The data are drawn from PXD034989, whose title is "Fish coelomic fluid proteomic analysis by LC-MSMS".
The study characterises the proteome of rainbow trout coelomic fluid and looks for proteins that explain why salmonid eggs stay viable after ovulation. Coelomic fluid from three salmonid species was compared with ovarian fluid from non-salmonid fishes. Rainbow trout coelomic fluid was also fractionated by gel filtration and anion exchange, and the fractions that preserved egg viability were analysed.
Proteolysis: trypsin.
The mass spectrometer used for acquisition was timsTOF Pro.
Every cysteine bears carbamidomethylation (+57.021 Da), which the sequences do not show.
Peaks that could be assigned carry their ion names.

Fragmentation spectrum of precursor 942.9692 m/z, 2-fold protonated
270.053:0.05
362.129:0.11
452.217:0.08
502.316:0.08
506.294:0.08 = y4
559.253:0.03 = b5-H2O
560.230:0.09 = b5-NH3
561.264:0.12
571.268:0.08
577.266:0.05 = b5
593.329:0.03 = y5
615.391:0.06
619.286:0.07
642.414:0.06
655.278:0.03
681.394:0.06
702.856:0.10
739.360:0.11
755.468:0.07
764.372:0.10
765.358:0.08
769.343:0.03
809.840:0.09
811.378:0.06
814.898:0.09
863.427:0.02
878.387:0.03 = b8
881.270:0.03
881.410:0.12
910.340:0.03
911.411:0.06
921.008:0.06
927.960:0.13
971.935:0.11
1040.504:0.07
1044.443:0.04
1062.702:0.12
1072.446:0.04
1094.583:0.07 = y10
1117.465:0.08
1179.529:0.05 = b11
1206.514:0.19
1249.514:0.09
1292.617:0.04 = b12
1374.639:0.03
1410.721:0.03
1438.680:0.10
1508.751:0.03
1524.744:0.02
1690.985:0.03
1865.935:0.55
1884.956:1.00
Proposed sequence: M(ox)TINTDVSTAELSIM(ox)VK, probable
PTMs: oxidation on M1 and oxidation on M15
Monoisotopic mass: 1883.9220 Da
Error: +1.0 ppm
Matched intensity: 10%
Bonds covered: 6 of 16
Residues the ladder does not order: M1-T5, D6-V7, T9-E11, I14-K17